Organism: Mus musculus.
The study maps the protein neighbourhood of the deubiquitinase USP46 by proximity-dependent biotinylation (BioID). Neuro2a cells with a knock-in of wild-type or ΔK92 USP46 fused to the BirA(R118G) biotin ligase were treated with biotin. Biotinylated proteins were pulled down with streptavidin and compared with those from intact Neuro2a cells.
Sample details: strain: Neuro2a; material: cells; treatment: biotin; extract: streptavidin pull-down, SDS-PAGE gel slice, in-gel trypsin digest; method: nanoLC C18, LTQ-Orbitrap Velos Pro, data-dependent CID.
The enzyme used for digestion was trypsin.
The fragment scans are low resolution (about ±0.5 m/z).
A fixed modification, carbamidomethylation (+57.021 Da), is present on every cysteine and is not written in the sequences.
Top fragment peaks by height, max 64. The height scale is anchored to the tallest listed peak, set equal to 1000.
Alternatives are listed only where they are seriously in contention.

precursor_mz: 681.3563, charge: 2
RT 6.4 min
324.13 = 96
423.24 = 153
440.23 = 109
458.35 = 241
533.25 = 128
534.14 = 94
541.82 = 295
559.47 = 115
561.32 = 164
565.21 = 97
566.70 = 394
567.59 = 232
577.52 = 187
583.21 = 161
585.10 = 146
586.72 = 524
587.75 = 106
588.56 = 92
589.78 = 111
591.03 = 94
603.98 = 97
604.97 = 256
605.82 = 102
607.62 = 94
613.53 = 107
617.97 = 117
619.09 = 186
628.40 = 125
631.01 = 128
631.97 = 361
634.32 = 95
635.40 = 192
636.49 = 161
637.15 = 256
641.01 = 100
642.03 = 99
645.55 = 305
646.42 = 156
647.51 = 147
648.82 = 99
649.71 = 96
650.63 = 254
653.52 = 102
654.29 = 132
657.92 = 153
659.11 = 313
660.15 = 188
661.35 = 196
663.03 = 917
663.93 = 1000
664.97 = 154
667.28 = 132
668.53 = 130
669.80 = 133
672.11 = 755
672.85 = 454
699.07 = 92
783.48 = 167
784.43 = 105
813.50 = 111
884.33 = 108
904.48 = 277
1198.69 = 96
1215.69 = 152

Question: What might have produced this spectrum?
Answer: (-17.03)-QPAPTTHSTPTIK
Match confidence: very strong

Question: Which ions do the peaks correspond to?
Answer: 458.35: y4, 541.82: y10++, 559.47: y5, 561.32: b6-H2O, 577.52: y11++, 628.40: y6-H2O, 672.11: prec-H2O++, 783.48: y7, 784.43: y7 isotope, 884.33: y8, 904.48: b9, 1198.69: b12-NH3, 1215.69: b12

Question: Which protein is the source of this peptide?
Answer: HEAT repeat-containing protein 5B (Heatr5b, Q8C547), residues 2052 to 2064.

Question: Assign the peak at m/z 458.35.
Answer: m/z 458.35 is assigned as y4, that is, the last 4 residues (PTIK), charge 1+.

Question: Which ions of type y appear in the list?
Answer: y4, y5, y7, y8, y10 and y11.

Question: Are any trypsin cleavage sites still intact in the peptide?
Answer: There are none.